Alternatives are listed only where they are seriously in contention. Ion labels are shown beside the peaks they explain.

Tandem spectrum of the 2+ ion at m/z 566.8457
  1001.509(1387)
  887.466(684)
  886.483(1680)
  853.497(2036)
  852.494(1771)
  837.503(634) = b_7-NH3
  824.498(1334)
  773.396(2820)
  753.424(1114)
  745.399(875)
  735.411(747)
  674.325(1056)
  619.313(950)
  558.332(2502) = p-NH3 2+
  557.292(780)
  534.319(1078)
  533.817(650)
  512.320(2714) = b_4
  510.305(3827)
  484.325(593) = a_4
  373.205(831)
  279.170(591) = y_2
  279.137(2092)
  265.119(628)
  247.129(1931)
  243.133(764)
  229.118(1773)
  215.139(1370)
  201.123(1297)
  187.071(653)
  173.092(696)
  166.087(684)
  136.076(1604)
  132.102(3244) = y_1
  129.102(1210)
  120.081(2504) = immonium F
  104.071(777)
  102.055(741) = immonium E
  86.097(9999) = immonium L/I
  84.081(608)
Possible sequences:
1) RELLSRVFL (probable)
Modifications: none; Elemental formula: C52H89N15O13; Precursor mass error: +0.4 ppm; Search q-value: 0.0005; Species: Homo sapiens; Order taken from the database: R1-L4, S5-V7

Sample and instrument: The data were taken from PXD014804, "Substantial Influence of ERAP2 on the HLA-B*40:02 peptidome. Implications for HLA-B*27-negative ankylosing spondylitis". Organism(s): Homo sapiens. Conditions of this sample: strain: HMy2.C1R transfected with HLA-B*40:02; material: B lymphoblastoid cells; extract: HLA class I-bound peptides (W6/32 immunoaffinity, acid elution). The experiment did not involve protease digestion of the sample. Instrument used: Q Exactive. Fragmentation used: HCD.